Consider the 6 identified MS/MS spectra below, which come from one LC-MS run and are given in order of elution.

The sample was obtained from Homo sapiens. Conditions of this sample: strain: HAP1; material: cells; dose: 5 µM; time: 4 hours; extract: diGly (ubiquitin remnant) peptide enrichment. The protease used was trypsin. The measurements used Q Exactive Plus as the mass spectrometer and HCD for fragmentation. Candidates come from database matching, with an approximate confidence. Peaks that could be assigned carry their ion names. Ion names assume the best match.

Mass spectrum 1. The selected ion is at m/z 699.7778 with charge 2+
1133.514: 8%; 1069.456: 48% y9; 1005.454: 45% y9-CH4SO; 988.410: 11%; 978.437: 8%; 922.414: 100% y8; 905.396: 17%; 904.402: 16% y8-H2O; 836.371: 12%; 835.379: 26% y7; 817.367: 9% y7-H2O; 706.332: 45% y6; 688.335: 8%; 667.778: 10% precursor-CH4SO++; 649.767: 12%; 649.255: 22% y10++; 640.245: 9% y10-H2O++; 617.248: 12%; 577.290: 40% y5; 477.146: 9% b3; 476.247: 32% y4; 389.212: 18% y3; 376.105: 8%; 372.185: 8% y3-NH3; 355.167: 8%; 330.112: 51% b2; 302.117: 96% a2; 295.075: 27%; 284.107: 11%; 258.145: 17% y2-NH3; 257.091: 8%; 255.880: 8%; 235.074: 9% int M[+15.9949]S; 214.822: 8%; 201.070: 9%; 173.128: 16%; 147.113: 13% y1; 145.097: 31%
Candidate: TC[+125.0477]M[+15.9949]SEETSNQK (prob. 90%)

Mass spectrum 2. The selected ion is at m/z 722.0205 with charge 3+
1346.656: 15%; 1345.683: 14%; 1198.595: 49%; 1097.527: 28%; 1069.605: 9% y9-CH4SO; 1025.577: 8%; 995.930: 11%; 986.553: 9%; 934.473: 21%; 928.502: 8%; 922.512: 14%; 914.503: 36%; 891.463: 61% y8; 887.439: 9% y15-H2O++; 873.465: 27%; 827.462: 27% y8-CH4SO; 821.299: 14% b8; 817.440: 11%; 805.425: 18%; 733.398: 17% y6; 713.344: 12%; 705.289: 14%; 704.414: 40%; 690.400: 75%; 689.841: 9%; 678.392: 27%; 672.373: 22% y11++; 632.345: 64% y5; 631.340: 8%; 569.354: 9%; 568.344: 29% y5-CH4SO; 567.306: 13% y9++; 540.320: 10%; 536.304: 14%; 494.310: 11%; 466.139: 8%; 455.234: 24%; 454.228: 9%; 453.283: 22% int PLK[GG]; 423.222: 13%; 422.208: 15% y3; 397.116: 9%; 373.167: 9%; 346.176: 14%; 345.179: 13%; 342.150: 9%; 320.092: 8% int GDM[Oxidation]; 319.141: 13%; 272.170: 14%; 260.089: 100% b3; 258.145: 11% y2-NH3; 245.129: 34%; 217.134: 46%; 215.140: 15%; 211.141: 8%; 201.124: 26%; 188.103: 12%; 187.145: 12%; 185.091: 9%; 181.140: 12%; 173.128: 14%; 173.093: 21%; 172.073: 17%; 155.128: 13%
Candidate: SGDLGDM[Oxidation]EPLK[GG]GTTPLM[Oxidation]QK (prob. 90%)

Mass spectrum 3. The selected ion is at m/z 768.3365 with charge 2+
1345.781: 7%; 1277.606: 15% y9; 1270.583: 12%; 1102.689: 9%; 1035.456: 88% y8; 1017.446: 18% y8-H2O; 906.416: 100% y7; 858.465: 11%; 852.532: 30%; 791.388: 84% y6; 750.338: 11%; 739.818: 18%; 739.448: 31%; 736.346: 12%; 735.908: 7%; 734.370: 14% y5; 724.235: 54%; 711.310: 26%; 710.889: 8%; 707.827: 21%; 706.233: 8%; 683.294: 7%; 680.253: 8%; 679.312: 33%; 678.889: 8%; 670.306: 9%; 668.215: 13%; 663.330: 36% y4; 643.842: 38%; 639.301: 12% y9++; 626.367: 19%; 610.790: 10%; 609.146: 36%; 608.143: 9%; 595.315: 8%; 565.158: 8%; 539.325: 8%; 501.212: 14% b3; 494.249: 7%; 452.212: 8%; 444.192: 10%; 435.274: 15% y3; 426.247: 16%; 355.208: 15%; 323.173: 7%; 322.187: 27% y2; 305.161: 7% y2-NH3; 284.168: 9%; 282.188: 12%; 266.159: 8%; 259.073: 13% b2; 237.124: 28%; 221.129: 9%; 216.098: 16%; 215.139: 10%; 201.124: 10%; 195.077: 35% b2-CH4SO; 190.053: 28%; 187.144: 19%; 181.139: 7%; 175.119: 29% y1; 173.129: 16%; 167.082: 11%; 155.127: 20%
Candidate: [-17.0265]-QM[+15.9949]K[+114.0429]EDGAC[+125.0477]LFR (prob. 90%)

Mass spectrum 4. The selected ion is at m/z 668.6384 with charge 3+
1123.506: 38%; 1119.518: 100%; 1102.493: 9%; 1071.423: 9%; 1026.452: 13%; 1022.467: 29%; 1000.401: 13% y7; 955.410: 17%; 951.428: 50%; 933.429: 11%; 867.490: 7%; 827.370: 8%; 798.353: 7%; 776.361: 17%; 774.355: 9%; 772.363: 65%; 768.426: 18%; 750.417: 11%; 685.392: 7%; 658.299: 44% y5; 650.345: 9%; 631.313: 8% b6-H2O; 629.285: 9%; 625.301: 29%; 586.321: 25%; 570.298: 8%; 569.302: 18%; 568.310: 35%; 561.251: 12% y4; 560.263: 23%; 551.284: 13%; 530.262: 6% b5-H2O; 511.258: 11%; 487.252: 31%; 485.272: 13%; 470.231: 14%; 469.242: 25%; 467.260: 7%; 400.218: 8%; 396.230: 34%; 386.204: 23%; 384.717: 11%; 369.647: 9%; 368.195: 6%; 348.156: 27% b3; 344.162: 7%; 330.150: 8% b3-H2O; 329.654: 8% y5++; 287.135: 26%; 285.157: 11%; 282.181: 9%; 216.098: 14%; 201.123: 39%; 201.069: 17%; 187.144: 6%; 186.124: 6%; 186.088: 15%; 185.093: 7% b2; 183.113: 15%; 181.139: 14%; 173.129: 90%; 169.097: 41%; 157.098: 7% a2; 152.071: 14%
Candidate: SPYTVTVGQAC[+125.0477]NPSAC[+125.0477]R (prob. 90%)

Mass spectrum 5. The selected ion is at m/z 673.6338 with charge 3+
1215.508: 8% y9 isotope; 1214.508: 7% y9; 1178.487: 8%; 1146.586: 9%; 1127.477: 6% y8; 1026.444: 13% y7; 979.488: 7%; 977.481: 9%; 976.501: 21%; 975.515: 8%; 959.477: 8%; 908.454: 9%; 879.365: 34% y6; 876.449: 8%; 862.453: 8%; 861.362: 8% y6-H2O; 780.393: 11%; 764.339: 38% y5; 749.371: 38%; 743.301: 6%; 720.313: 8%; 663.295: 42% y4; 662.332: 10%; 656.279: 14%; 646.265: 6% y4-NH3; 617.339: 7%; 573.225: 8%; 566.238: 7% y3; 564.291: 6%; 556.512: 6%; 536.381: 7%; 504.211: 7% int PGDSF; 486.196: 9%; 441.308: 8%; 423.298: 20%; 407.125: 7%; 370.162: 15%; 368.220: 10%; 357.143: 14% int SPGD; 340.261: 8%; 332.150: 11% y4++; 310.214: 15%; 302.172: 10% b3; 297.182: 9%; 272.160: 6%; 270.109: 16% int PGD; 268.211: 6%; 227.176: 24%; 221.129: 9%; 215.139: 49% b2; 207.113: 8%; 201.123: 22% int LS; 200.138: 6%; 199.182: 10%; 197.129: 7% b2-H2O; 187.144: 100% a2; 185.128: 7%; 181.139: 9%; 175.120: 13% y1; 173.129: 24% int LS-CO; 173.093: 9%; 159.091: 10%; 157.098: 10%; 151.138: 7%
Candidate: TLSPGDSFSTFDTPYC[+125.0477]R (prob. 90%)

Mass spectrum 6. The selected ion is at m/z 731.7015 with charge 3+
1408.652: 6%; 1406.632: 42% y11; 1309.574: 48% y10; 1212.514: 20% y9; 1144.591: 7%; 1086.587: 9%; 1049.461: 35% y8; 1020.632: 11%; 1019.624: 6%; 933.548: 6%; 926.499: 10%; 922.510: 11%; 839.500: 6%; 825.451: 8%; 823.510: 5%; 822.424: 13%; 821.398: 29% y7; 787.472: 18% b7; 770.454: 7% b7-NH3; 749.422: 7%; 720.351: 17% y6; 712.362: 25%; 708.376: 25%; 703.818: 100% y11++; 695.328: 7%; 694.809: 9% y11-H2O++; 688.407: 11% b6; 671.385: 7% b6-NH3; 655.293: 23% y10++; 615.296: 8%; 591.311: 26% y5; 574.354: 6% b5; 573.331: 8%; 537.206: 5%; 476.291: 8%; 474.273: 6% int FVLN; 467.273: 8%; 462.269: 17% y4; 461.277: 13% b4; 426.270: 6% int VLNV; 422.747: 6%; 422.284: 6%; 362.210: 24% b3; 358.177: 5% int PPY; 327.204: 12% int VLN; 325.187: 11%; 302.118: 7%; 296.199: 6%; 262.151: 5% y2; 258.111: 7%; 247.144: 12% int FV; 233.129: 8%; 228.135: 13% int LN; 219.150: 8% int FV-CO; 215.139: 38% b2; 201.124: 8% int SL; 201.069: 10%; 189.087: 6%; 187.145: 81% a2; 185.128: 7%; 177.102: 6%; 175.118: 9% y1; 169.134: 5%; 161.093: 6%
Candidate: TLFVLNVPPYC[+125.0477]TEESLSR (prob. 90%)